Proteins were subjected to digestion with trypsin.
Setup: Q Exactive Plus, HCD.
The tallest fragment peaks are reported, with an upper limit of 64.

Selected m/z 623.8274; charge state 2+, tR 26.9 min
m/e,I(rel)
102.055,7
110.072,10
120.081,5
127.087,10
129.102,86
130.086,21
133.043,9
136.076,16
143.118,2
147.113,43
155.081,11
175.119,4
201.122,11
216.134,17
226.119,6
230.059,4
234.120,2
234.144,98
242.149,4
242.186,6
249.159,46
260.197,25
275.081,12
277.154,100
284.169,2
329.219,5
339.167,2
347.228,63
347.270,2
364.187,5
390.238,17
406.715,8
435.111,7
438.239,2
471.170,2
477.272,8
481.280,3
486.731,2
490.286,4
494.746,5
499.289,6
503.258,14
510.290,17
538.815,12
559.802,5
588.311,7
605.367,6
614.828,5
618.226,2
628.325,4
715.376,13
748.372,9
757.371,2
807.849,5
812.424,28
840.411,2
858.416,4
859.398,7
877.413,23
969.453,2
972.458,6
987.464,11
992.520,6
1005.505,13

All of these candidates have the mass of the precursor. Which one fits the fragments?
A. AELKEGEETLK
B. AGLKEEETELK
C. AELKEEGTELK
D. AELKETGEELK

B. Matched b and y ions: 7 for A, 15 for B, 7 for C and 5 for D.

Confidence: firm
Peak annotations: y1 (147.11); y2 (260.20); y4 (490.29); y6 (748.37); y7 (877.41); y8 (1005.51); y8^2 (503.26); y9^2 (559.80); y10^2 (588.31); b3 (242.15); b5 (499.29); b6 (628.33); b7 (757.37); b8 (858.42); b9 (987.46); y1-H2O (129.10); y1-NH3 (130.09); y2-H2O (242.19); y7-H2O (859.40); y8-NH3^2 (494.75); b5-H2O (481.28); b8-H2O (840.41); b9-H2O (969.45); prec-H2O^2 (614.83); E immonium (102.06)